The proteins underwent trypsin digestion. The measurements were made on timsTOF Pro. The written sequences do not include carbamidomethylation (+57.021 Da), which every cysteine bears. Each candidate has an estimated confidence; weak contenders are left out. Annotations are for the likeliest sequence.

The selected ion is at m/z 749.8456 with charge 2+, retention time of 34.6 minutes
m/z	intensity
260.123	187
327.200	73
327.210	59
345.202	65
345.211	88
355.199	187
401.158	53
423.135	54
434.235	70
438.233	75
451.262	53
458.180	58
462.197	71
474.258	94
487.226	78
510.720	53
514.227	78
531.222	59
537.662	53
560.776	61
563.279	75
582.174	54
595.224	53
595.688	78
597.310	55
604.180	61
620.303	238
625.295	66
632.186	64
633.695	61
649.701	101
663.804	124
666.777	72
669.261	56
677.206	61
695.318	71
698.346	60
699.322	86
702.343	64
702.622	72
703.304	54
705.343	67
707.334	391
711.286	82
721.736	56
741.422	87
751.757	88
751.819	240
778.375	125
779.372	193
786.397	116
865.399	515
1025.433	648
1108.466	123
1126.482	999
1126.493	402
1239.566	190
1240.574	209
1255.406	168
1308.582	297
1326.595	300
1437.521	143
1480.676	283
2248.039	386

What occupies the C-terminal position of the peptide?
Lysine, symbol K.

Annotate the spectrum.
| m/z | ion |
|---|---|
| 260.123 | b3 |
| 355.199 | b4-H2O |
| 434.235 | y3 |
| 474.258 | b5 |
| 563.279 | y4 |
| 620.303 | y5 |
| 663.804 | y12++ |
| 699.322 | y13++ |
| 703.304 | b7-H2O |
| 707.334 | y6 |
| 778.375 | y7 |
| 865.399 | y8 |
| 1025.433 | y9 |
| 1108.466 | y10-H2O |
| 1126.482 | y10 |
| 1239.566 | y11 |
| 1240.574 | y11 13C |
| 1308.582 | y12-H2O |
| 1326.595 | y12 |

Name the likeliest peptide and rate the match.
TASITCSASGEWTK
How sure: firm
Competing matches: none close

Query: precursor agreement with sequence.
Taking 749.8458 as the calculated m/z, the error equals -0.2 ppm.